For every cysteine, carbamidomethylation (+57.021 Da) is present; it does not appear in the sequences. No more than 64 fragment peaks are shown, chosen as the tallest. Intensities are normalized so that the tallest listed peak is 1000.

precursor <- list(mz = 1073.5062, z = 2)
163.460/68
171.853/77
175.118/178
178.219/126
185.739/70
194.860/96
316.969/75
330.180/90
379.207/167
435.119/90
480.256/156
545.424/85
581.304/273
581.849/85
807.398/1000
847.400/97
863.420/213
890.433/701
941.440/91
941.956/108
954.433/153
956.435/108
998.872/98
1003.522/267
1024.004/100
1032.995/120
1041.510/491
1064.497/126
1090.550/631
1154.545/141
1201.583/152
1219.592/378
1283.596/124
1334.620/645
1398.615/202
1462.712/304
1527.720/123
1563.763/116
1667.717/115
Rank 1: LSFGNTKDESIM(ox)PETTFGR
Probability correct: 99%
Modifications: oxidation on M12 | Chemical formula: C92H144N24O33S | Calculated monoisotopic mass: 2145.0048 Da | Precursor mass error: -3.3 ppm | Share of listed intensity explained: 77% | Bond coverage: 9 of 18 | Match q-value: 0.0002 | Source protein: SusC-like TonB-dependent receptor (Fjoh_2711, A5FGE4) | Protein positions: 360-378 | Taxon: Flavobacterium johnsoniae | Precursor neutral mass: 2144.998 Da | Residues the ladder does not order: L1-K7, S10-I11, P13-E14, F17-G18
Identified fragments:
ion	m/z
y7	807.398
y8-CH4SO	890.433
y12-CH4SO	1334.620
y10-CH4SO	1090.550
precursor-CH4SO++	1041.510
y11-CH4SO	1219.592
y13-CH4SO	1462.712
y5	581.304
y9-CH4SO	1003.522
b8	863.420
y12	1398.615
y1	175.118
y3	379.207
y4	480.256
y8	954.433
y10	1154.545
precursor-H2O++	1064.497
y11	1283.596
y14-CH4SO	1563.763
b3-H2O	330.180

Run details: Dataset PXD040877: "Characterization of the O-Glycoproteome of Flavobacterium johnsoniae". The sample material stems from Flavobacterium johnsoniae UW101. The sample: strain: UW101; extract: SDS-PAGE gel bands, trypsin digest. Digestion: trypsin. MS/MS acquired on Orbitrap Fusion Lumos.